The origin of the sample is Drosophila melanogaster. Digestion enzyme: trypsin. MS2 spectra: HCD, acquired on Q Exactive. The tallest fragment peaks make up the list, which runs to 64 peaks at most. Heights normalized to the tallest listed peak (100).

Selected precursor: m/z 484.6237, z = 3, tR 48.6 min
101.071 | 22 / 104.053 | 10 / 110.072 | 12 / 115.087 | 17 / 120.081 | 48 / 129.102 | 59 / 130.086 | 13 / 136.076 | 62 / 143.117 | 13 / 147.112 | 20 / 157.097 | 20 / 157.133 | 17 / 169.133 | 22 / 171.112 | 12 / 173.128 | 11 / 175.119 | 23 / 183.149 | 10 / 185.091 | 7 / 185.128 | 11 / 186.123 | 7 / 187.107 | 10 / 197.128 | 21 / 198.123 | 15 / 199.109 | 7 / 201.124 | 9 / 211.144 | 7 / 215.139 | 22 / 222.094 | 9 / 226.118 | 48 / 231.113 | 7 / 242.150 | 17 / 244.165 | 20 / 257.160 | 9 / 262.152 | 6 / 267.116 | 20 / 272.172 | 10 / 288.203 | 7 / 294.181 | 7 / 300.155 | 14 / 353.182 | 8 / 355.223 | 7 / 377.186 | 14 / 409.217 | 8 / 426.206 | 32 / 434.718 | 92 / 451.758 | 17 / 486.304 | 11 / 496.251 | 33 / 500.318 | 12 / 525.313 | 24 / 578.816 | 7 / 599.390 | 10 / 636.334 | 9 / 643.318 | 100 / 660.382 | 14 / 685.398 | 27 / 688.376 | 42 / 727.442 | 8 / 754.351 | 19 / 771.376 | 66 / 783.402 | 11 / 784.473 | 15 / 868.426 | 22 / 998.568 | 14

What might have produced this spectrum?
VGIAIDVVGQAGKPK
Conf.: 99%

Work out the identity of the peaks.
| m/z | ion |
|---|---|
| 147.112 | y1 |
| 244.165 | y2 |
| 500.318 | y5 |
| 685.398 | y7 |
| 784.473 | y8 |
| 998.568 | y10 |
| 157.097 | b2 |
| 130.086 | y1-NH3 |
| 242.150 | y5-NH3++ |
| 129.102 | a2 |
| 101.071 | imm(Q) |

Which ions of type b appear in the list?
b2.

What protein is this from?
26S proteasome non-ATPase regulatory subunit 2 (Rpn1, Q9VW54), residues 857 to 871.

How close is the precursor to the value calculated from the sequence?
By calculation the m/z is 484.6242, which means an error of -1.0 ppm.

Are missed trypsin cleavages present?
No missed cleavages.